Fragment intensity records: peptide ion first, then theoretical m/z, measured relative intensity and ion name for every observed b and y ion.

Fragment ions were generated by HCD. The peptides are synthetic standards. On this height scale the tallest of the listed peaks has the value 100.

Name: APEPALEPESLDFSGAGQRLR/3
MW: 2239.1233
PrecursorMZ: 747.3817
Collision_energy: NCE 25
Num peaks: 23
169.0972 18 b2
175.1190 1 y1
298.1397 23 b3
395.1925 1 b4
466.2296 2 b5
496.2752 5 y9^2+
553.7887 1 y10^2+
579.3137 3 b6
610.3307 1 y11^2+
653.8467 2 y12^2+
708.3563 5 b7
718.3680 1 y13^2+
766.8944 56 y14^2+
831.4157 22 y15^2+
887.9578 13 y16^2+
923.4763 10 y17^2+
934.4517 1 b9
972.0027 100 y18^2+
991.5432 2 y9
1033.5131 1 b20^2+
1036.5240 20 y19^2+
1085.0504 1 y20^2+
1249.5947 1 b12

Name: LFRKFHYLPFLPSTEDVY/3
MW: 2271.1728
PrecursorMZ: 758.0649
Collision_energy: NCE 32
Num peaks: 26
182.0812 46 y1
261.1598 1 b2
281.1496 15 y2
415.2452 2 b6^2+
417.2609 3 b3
496.7769 3 b7^2+
525.2191 1 y4
553.3189 22 b8^2+
601.8453 5 b9^2+
675.3795 38 b10^2+
692.4243 3 b5
731.9215 100 b11^2+
780.4479 5 b12^2+
810.3516 3 y7
823.9639 7 b13^2+
829.4832 4 b6
874.4878 3 b14^2+
923.4357 1 y8
939.0091 4 b15^2+
992.5465 5 b7
996.5225 44 b16^2+
1046.0568 5 b17^2+
1105.6305 20 b8
1202.6833 1 b9
1349.7517 3 b10
1462.8358 10 b11

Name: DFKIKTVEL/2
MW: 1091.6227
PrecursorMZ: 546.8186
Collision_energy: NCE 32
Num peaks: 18
132.1019 78 y1
261.1445 27 y2
263.1026 22 b2
367.2158 5 b6^2+
391.1976 20 b3
415.7709 51 y7^2+
416.7500 9 b7^2+
461.2606 5 y4
481.2713 19 b8^2+
489.3051 52 y8^2+
504.2816 60 b4
589.3555 74 y5
632.3766 10 b5
702.4396 100 y6
733.4243 22 b6
830.5346 65 y7
832.4927 34 b7
961.5353 27 b8

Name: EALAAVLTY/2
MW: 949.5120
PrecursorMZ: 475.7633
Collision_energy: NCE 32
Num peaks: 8
182.0812 100 y1
201.0870 2 b2
283.1288 84 y2
396.2129 2 y3
456.2453 4 b5
555.3137 26 b6
668.3978 27 b7
769.4454 9 b8

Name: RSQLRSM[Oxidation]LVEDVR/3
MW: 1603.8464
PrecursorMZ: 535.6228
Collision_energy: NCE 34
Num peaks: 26
175.1190 8 y1
244.1404 1 b2
274.1874 100 y2
309.1663 1 y5^2+
321.1957 2 b5^2+
364.7117 1 b6^2+
372.1990 1 b3
389.2143 2 y3
438.2294 1 b7^2+
439.2260 1 y7^2+
485.2831 1 b4
494.7715 1 b8^2+
518.2569 2 y4
544.3057 1 b9^2+
560.7926 1 y9^2+
608.8270 2 b10^2+
617.3253 3 y5
617.3347 3 y10^2+
641.3842 1 b5
666.3405 42 b11^2+
681.3639 1 y11^2+
715.8746 1 b12^2+
724.8799 1 y12^2+
730.4094 1 y6
877.4448 1 y7
964.4768 1 y8

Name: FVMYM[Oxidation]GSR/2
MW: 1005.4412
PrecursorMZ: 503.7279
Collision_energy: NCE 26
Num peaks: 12
175.1190 1 y1
247.1441 35 b2
262.1510 1 y2
315.1392 2 y5^2+
319.1725 6 y3
378.1846 4 b3
380.6595 13 y6^2+
430.1937 2 y7^2+
466.2079 11 y4
629.2712 31 y5
760.3116 100 y6
859.3801 9 y7

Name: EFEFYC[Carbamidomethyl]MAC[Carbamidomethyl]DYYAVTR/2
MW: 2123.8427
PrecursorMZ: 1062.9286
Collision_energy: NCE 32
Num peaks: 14
175.1190 16 y1
276.1666 49 y2
277.1183 78 b2
375.2350 15 y3
406.1609 23 b3
446.2722 16 y4
609.3355 13 y5
772.3988 49 y6
887.4258 22 y7
1047.4564 73 y8
1118.4935 98 y9
1249.5341 96 y10
1409.5647 100 y11
1572.6279 79 y12

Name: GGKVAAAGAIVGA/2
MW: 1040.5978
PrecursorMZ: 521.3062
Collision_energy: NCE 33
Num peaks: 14
147.0764 32 y2
243.1452 3 b3
246.1448 26 y3
306.6768 3 b8^2+
342.1954 13 b9^2+
359.2289 1 y4
398.7374 5 b10^2+
413.2507 10 b5
484.2878 12 b6
555.3250 14 b7
612.3464 19 b8
683.3835 100 b9
796.4676 65 b10
895.5359 8 b11

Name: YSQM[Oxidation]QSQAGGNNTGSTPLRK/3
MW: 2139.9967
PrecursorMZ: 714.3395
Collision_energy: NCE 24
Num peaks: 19
147.1128 6 y1
251.1026 41 b2
379.1612 21 b3
379.7296 8 y7^2+
430.2534 7 y8^2+
513.3508 16 y4
526.1966 11 b4
572.8071 7 y11^2+
601.3178 38 y12^2+
614.3984 8 y5
636.8364 40 y13^2+
654.2552 10 b5
700.8657 30 y14^2+
744.3817 59 y15^2+
758.4519 19 y7
808.4109 44 y16^2+
881.9286 75 y17^2+
940.3829 9 b8
945.9579 100 y18^2+

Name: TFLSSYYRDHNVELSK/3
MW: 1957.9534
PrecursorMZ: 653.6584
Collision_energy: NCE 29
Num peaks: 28
147.1128 4 y1
234.1448 8 y2
249.1234 41 b2
347.2289 6 y3
362.2074 4 b3
413.7245 1 y7^2+
449.2395 1 b4
476.2715 5 y4
549.2885 1 y9^2+
575.3399 2 y5
630.8202 3 y10^2+
635.7962 1 b10^2+
689.3828 2 y6
692.8177 1 b11^2+
712.3519 6 y11^2+
742.3519 1 b12^2+
755.8679 17 y12^2+
799.3839 74 y13^2+
806.8732 2 b13^2+
826.4418 3 y7
855.9259 100 y14^2+
863.4152 1 b14^2+
906.9312 1 b15^2+
929.4601 6 y15^2+
941.4687 1 y8
1097.5698 1 y9
1133.5262 1 b9
1260.6332 1 y10

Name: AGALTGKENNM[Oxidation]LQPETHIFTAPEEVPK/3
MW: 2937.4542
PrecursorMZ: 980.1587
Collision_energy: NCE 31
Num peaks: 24
129.0659 1 b2
147.1128 11 y1
200.1030 13 b3
244.1656 100 y2
313.1870 6 b4
343.2340 8 y3
414.2347 7 b5
472.2766 3 y4
552.2611 3 b11^2+
599.3511 3 b7
698.3719 11 y6
728.3937 5 b8
769.4091 8 y7
797.9092 10 y14^2+
870.4567 9 y8
904.9334 3 b17^2+
961.4755 7 b18^2+
1017.5251 18 y9
1121.0520 3 b21^2+
1130.6093 7 y10
1234.0997 2 b23^2+
1234.6100 6 y21^2+
1344.6576 10 b13
1594.8112 6 y14

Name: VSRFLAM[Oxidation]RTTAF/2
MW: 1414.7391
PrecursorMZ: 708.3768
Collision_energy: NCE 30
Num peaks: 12
166.0863 67 y1
237.1234 51 y2
343.2088 100 b3
489.2711 52 b8^2+
490.2773 45 b4
539.7949 22 b9^2+
595.3198 59 y5
625.8373 86 b11^2+
674.3984 39 b6
813.3923 63 y7
926.4764 44 y8
1073.5448 81 y9

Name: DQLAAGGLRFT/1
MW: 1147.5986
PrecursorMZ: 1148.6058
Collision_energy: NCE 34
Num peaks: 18
244.0928 29 b2
267.1339 3 y2
357.1768 26 b3
423.2350 4 y3
428.2140 19 b4
499.2511 6 b5
536.3191 2 y4
556.2725 3 b6
593.3406 4 y5
613.2940 9 b7
650.3621 5 y6
721.3992 5 y7
726.3781 5 b8
792.4363 5 y8
882.4792 20 b9
905.5203 4 y9
1029.5476 8 b10
1033.5789 100 y10

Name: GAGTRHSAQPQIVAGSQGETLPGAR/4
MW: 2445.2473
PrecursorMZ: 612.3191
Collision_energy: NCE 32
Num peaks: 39
129.0659 5 b2
175.1190 8 y1
186.0873 3 b3
200.6188 17 y4^2+
246.1561 1 y2
257.1608 2 y5^2+
303.1775 8 y3
400.2303 100 y4
402.2109 2 b12^3+
433.7150 3 b9^2+
435.2337 3 b13^3+
458.9128 1 b14^3+
477.9199 1 b15^3+
482.2414 2 b10^2+
506.9306 4 b16^3+
513.3143 14 y5
546.2707 14 b11^2+
568.6239 3 b18^3+
572.2913 1 y12^2+
580.2950 4 b6
602.8127 40 b12^2+
614.3621 34 y6
645.3207 2 b20^3+
652.3469 36 b13^2+
667.3270 1 b7
687.8655 16 b14^2+
716.3762 15 b15^2+
738.3641 2 b8
743.4046 9 y7
759.8922 8 b16^2+
800.4261 27 y8
823.9215 5 b17^2+
852.4323 7 b18^2+
866.4227 4 b9
916.9536 4 b19^2+
928.4847 2 y9
967.4774 4 b20^2+
1204.6182 1 b12
1303.6865 2 b13